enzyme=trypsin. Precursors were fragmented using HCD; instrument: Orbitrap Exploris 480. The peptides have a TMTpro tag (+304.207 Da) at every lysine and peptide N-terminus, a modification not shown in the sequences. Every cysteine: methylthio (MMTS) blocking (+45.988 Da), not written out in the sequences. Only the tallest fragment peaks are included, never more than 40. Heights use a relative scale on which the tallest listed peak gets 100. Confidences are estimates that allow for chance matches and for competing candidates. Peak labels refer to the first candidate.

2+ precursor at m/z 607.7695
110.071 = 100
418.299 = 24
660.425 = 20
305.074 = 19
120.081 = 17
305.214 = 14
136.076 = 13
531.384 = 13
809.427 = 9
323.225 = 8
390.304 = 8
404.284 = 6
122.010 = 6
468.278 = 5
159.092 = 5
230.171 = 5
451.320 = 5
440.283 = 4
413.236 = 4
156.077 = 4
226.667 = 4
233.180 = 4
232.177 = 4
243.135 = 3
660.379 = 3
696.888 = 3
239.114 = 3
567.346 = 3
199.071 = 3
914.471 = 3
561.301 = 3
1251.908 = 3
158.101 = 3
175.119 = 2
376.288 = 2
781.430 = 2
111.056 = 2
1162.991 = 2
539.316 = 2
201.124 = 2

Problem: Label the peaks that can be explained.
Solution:
imm(H) 110.071
b1 418.299
b3 660.425
y2 305.074
cleaved tag 305.214
b2 531.384
b4 809.427
a1 390.304
IE internal 243.135
TH internal 239.114
a4 781.430

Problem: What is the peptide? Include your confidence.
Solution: IIECTHC - fairly high, 95%

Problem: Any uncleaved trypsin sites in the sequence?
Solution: Zero.